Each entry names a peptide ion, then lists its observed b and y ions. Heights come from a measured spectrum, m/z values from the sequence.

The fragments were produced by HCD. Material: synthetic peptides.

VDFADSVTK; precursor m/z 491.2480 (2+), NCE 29
767.393; 100 = y_7
882.420; 74 = y_8
215.103; 49 = b_2
620.325; 49 = y_6
549.288; 31 = y_5
248.160; 16 = y_2
434.261; 16 = y_4
384.200; 11 = y_7^2
362.171; 6 = b_3
347.229; 5 = y_3
147.113; 4 = y_1
635.267; 2 = b_6

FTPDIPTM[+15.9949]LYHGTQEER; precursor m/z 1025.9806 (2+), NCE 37
856.391; 100 = y_7
719.332; 90 = y_6
1019.454; 65 = y_8
249.123; 49 = b_2
304.162; 38 = y_2
1132.538; 33 = y_9
175.119; 32 = y_1
739.341; 22 = y_12^2
1477.674; 21 = y_12
662.310; 16 = y_5
561.263; 14 = y_4
433.204; 10 = y_3
461.203; 8 = b_4
690.814; 6 = y_11^2
795.883; 6 = y_13^2
510.231; 5 = y_8^2
640.290; 5 = y_10^2
901.923; 5 = y_15^2
1380.621; 5 = y_11
566.773; 3 = y_9^2
574.287; 3 = b_5
1279.574; 3 = y_10

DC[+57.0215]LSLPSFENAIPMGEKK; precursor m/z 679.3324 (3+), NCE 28
724.366; 100 = y_13^2
276.065; 45 = b_2
689.365; 42 = y_6
824.424; 41 = y_15^2
880.966; 31 = y_16^2
780.908; 19 = y_14^2
389.149; 10 = b_3
476.181; 8 = b_4
147.113; 6 = y_1
802.449; 5 = y_7
873.486; 4 = y_8
987.529; 4 = y_9
275.208; 3 = y_2
345.186; 3 = y_6^2
675.840; 3 = y_12^2
461.272; 2 = y_4
589.265; 2 = b_5
632.324; 2 = y_11^2
1116.572; 2 = y_10
1447.725; 2 = y_13
592.312; 1 = y_5
1263.640; 1 = y_11
1350.672; 1 = y_12

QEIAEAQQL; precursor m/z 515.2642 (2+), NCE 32
571.272; 100 = b_5
371.193; 71 = b_3
132.102; 67 = y_1
258.108; 57 = b_2
642.309; 55 = b_6
260.160; 41 = y_2
442.230; 39 = b_4
659.336; 28 = y_6

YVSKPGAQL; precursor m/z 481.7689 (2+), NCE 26
700.399; 100 = y_7
485.272; 25 = y_5
263.139; 24 = b_2
799.467; 12 = y_8
831.436; 5 = b_8
132.102; 4 = y_1
613.367; 3 = y_6
703.377; 3 = b_7
350.171; 2 = b_3
416.222; 2 = b_8^2
260.160; 1 = y_2